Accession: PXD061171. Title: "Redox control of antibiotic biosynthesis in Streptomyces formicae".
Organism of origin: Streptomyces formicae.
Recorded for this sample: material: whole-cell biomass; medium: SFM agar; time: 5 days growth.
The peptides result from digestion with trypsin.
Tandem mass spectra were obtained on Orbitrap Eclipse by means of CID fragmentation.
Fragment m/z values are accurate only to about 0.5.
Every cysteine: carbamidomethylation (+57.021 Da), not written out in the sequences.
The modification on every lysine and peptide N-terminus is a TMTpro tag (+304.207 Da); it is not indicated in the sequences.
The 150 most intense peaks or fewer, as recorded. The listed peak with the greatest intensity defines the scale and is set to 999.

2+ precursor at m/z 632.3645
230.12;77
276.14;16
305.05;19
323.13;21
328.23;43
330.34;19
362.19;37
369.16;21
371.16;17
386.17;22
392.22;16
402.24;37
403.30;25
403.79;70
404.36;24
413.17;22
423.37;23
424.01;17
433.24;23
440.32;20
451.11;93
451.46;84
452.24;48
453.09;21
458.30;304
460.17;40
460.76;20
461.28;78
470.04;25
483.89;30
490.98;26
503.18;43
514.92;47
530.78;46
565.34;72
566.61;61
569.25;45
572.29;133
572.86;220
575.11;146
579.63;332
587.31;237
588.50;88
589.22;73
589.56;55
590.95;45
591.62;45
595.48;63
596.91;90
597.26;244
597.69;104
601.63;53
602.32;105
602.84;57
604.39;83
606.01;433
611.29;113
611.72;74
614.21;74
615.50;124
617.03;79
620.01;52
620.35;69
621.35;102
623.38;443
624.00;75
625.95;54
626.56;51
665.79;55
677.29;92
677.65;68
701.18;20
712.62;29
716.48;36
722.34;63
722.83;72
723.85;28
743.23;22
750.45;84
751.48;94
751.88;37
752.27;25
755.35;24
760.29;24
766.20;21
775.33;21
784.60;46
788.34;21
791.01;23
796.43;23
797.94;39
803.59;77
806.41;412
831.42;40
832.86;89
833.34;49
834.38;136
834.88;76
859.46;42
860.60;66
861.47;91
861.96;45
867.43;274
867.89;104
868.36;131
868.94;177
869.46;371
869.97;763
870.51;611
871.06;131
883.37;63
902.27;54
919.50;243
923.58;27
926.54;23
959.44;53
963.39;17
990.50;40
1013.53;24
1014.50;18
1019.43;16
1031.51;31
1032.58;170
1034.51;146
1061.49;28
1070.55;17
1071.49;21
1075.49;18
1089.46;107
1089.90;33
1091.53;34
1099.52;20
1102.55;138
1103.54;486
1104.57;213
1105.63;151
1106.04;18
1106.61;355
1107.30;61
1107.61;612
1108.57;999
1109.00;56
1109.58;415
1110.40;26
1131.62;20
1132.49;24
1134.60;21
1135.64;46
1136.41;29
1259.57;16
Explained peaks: 458.30 -> y4 | 587.31 -> y5 | 716.48 -> y6 | 362.19 -> b1 | 461.28 -> b2 | 677.29 -> b4 | 806.41 -> b5 | 919.50 -> b6 | 1032.58 -> b7 | 1089.46 -> b8 | 328.23 -> y3-NH3 | 433.24 -> a2 | 623.38 -> p-H2O(2+) | 588.50 -> y5 M+1
Top candidate: GVSEEILGR
Est. probability: 0.90
PTMs: only the fixed ones | Monoisotopic mass: 1262.7155 Da | Precursor error: -0.8 ppm | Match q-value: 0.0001 | From protein: L-fuco-beta-pyranose dehydrogenase (KY5_6304c, A0A291QIB2) | Measured neutral mass: 1262.714 Da | Order not fixed by the main ion series: none